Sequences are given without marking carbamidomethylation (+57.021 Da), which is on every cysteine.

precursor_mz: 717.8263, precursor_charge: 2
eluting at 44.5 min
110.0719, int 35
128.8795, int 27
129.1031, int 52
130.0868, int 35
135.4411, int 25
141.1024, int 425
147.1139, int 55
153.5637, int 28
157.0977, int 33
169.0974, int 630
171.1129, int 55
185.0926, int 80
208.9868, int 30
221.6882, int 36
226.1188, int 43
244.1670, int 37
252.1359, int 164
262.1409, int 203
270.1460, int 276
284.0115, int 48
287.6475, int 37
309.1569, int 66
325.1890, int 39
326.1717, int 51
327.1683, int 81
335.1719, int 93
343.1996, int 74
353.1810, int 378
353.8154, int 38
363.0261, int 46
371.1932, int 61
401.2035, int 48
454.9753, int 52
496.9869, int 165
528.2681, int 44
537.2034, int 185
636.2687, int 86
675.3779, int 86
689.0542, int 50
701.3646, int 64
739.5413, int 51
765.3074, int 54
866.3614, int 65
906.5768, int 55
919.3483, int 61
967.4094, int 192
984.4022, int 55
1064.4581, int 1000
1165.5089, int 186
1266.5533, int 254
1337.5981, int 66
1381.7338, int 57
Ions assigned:
y1-H2O	129.10
y1-NH3	130.09
a2	141.10
y1	147.11
b2	169.10
b3-H2O	252.14
y2	262.14
b3	270.15
a4	343.20
b4-H2O	353.18
b4	371.19
internal TTPT	401.20
internal PTTEV	528.27
y4	537.20
y5	636.27
y6	765.31
y7	866.36
y8	967.41
y9	1064.46
y10	1165.51
y11	1266.55
y12	1337.60
Proposed sequence: PATTPTTEVCDDK
Chance of being right: 0.99
Formula: C58H95N15O25S | Explained intensity: 74% | From protein: Zinc finger homeobox protein 4 (ZFHX4, Q86UP3) | Protein positions: 2806-2818 | Measured neutral mass: 1433.638 Da | Stretches of unproven order: C10-D11

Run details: Organism: Homo sapiens. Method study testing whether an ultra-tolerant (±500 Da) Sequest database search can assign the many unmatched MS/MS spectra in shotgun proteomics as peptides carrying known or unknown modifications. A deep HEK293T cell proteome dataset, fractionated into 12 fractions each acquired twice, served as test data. The protease used was trypsin. Fragmentation mode: HCD.